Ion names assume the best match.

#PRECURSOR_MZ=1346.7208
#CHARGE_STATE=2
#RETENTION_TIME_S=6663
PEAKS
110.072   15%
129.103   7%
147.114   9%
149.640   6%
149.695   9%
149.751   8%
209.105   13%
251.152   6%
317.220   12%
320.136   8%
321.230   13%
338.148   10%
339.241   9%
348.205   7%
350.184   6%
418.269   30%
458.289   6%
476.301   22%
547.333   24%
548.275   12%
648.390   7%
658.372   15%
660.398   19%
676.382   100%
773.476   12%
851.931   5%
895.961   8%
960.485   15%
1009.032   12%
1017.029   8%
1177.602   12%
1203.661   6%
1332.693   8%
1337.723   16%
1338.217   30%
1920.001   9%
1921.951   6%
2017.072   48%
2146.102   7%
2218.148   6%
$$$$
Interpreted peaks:
- 676.38: b6
- 2017.07: y19
- 1338.22: prec-NH3++
- 418.27: y4
- 547.33: b5
- 476.30: b4
- 660.40: y6
- 1337.72: prec-H2O++
- 658.37: b6-H2O
- 110.07: imm(H)
- 960.49: b18++
- 321.23: b3-H2O
- 209.11: int(HA)
- 317.22: y3
- 1009.03: y19++
- 1177.60: y22++
- 773.48: y7
- 338.15: int(HAE)
- 339.24: b3
- 147.11: y1
- 1920.00: y18
- 895.96: b17++
- 320.14: int(HAE-H2O)
- 1332.69: b12
- 1017.03: b19++
- 648.39: a6
- 129.10: y1-H2O
- 348.21: int(PIH)
- 458.29: b4-H2O
- 251.15: int(IH)
- 1203.66: b11
- 851.93: b16-NH3++
Sequence: KPIHAEPPSFVEQSTAAEILETGIK (almost certain, 99%)
Mods: none; Monoisotopic mass: 2691.4119 Da; Mass error: +5.6 ppm; Share of listed intensity explained: 90%; Order not shown by the fragments: K1-I3, P8-V11, Q13-A17, L20-E21, G23-I24

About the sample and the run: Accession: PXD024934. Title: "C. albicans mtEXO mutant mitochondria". The sample is from Candida albicans. Sample details: material: isolated mitochondria; extract: FASP trypsin digest. The protease used was trypsin. Acquisition details: instrument LTQ Orbitrap Elite, fragmentation HCD.